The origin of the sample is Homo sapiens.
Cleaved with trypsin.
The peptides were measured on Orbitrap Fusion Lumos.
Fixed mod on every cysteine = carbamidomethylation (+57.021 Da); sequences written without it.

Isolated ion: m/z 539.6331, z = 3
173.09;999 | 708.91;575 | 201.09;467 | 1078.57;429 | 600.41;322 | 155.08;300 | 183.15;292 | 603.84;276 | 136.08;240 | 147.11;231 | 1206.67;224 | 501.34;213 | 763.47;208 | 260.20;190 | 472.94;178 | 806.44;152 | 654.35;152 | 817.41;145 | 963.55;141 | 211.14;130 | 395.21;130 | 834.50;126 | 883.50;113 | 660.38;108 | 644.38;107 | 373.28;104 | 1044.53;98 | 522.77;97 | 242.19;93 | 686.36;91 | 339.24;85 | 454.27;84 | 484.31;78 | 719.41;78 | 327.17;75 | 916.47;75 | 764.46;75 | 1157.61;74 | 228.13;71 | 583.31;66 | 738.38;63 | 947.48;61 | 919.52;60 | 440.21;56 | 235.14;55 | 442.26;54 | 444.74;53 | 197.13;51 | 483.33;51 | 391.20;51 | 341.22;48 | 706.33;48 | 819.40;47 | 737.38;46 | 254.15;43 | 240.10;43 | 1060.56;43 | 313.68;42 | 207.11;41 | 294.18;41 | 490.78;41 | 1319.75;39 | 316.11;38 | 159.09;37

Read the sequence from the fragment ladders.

A precursor at m/z 539.6331 with charge 3+ means a neutral mass of 1615.877 Da.

In the y series, reading runs from the C-terminus and begins at water plus a proton (19.018):
y1 147.11: +128.09 = K
y2 260.20: +113.09 = L/I
y3 373.28: +113.08 = L/I
y4 501.34: +128.06 = Q
y5 600.41: +99.07 = V
y6 763.47: +163.06 = Y
y7 834.50: +71.03 = A
y8 963.55: +129.05 = E
y9 1078.57: +115.02 = D
y10 1206.67: +128.10 = K
y11 1319.75: +113.08 = L/I
Remaining mass between the last y ion and MH+: 297.13 = an open gap

b series read N-terminus first; origin at a proton (1.007):
b2 201.09: +200.08 = possibly A + E (order not shown)
b ion 654.35: +453.26 = an open gap

The complement of y 1319.75 lies 97.05 from b 201.09: P

These steps get as far as <gap 200.08>PLKDEAYVQLLK, leaving the gaps open. Each L may be isoleucine.

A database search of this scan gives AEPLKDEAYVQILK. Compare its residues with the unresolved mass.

200.08 Da is AE, whose residues add up to 200.080.
Whole peptide: calculated 1615.882 Da, measured 1615.877.

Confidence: very high
Assignments: 136.08 (immonium Y); 147.11 (y1); 173.09 (a2); 183.15 (int. PL-28); 201.09 (b2); 211.14 (int. PL); 228.13 (int. VQ); 242.19 (y2-18); 260.20 (y2); 316.11 (int. DEA); 339.24 (int. PLK); 341.22 (int. VQI); 373.28 (y3); 391.20 (int. YVQ); 454.27 (int. PLKD); 472.94 (y12(3+)); 483.33 (y4-18); 484.31 (y4-17); 501.34 (y4); 583.31 (int. PLKDE); 600.41 (y5); 603.84 (y10(2+)); 654.35 (b6); 660.38 (y11(2+)); 708.91 (y12(2+)); 763.47 (y6); 834.50 (y7); 963.55 (y8); 1060.56 (y9-18); 1078.57 (y9); 1206.67 (y10); 1319.75 (y11)